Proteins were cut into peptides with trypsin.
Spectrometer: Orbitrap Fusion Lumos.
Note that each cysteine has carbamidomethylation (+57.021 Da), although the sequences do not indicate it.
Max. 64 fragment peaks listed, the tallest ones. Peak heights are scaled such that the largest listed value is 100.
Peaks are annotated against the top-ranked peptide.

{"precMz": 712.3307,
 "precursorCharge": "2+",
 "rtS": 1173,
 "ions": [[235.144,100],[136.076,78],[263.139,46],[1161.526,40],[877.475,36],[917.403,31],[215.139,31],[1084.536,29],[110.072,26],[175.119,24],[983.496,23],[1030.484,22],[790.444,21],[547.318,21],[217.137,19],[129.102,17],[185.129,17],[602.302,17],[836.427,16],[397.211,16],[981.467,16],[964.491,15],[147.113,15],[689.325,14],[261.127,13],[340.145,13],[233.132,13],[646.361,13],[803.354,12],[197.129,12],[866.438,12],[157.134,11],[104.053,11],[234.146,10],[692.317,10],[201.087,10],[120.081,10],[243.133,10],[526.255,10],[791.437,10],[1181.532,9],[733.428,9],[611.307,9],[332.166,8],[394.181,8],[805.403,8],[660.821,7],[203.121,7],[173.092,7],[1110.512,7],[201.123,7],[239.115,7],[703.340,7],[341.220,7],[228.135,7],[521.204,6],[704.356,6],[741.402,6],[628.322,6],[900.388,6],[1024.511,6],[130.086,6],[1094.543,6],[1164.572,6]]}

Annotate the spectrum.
{"y1": 147.113, "y2": 234.146, "y3": 397.211, "y4": 526.255, "y5": 689.325, "y6": 803.354, "y7": 917.403, "y8": 1030.484, "y9": 1161.526, "b2": 263.139, "b3": 394.181, "y1-18": 129.102, "y1-17": 130.086, "y7-17": 900.388, "a2": 235.144, "p-18(2+)": 703.340, "LN internal": 228.135, "NNYE internal": 521.204, "immonium M": 104.053, "immonium Y": 136.076}

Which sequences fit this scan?
YVMLNNYEYSK
Assignment confidence: 99%

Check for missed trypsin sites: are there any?
The peptide contains none.